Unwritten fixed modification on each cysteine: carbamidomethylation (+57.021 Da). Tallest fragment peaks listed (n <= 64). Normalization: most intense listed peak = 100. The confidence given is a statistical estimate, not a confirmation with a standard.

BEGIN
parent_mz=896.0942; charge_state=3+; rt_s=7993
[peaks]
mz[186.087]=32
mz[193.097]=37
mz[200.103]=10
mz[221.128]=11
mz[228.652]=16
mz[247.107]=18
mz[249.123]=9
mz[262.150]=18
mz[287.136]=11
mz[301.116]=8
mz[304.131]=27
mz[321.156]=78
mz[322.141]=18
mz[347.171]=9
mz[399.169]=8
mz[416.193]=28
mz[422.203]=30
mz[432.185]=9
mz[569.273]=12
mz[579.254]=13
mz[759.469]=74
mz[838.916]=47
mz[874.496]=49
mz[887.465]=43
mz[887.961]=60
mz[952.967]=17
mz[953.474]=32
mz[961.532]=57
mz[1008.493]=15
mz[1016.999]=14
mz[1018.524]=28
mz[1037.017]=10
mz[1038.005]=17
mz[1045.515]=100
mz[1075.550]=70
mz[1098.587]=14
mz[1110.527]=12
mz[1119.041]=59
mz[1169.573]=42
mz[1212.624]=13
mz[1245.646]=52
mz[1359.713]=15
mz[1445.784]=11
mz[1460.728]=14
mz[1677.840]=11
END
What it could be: {"GAGYTFGQDISETFNHSN(+0.98)GLTLISR": "99%"}
PTMs: deamidation on N18 | Matched intensity: 56% | Bonds covered: 15 of 24 | From protein: Serine/threonine-protein phosphatase 2A catalytic subunit (let-92, G5EGK8) | Protein's organism: Caenorhabditis elegans
Peak annotations: 186.087 -> b3, 221.128 -> int TF-CO, 249.123 -> int TF, 262.150 -> y2, 301.116 -> int GQD, 304.131 -> int GYT-H2O, 322.141 -> int GYT, 432.185 -> b5-H2O, 579.254 -> b6-H2O, 759.469 -> y7, 838.916 -> y15++, 874.496 -> y8, 952.967 -> y17++, 953.474 -> y17++ isotope, 961.532 -> y9, 1008.493 -> y18-NH3++, 1016.999 -> y18++, 1045.515 -> y19++, 1098.587 -> y10, 1110.527 -> y20-NH3++, 1119.041 -> y20++, 1169.573 -> y21++, 1212.624 -> y11, 1359.713 -> y12, 1460.728 -> y13

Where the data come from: Sample species: Caenorhabditis elegans. Sample conditions: material: whole animals, neuronal proteins labelled by TurboID; genotype: pkc-1(nj3) loss of function; pan-neuronal TurboID; time: young adult; extract: streptavidin-enriched proteins, total peptides. Digest: trypsin. Spectra were recorded on Q Exactive HF using HCD fragmentation.